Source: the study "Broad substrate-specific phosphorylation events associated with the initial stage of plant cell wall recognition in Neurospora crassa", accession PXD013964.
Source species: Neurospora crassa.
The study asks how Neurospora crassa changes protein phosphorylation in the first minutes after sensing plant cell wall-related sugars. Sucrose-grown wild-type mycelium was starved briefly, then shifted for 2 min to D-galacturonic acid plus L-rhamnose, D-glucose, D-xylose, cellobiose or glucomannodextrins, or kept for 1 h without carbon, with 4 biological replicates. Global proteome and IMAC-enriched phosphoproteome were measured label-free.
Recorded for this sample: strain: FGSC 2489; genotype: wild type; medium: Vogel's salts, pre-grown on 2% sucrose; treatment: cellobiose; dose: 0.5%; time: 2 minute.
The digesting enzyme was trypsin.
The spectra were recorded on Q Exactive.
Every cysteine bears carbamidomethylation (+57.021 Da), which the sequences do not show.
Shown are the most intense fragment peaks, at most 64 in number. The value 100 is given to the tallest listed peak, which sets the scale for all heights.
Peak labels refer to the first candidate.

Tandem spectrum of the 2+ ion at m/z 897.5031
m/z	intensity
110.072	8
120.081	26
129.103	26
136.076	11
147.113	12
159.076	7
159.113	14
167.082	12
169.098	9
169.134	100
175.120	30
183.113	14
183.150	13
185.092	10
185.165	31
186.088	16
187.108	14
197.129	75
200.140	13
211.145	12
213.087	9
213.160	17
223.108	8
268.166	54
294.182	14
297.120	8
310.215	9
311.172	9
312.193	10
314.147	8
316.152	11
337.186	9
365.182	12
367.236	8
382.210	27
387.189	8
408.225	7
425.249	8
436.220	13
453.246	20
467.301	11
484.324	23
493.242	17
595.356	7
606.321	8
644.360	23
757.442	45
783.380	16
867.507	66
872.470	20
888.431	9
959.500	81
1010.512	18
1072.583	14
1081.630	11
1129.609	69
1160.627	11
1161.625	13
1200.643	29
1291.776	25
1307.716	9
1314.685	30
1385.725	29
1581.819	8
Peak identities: y1 (175.12), a2 (185.17), b2 (213.16), PVA internal (268.17), b3 (310.22), ANAG internal (314.15), ISD internal (316.15), PVAN internal (382.21), PVANA internal (453.25), y4-NH3 (467.30), y4 (484.32), y5 (644.36), y6 (757.44), y7 (872.47), y8 (959.50), y9 (1072.58), y10 (1129.61), y11 (1200.64), y12 (1314.69), y13 (1385.73)
Candidate sequences:
- VIPVANAGISDICPIVR (firm, 99%)
Modified residues: only the fixed ones
Error: +2.6 ppm
Matched intensity: 44%
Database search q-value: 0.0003
Precursor neutral mass: 1792.992 Da
Residues whose order the peaks leave open: V1-I2, P14-V16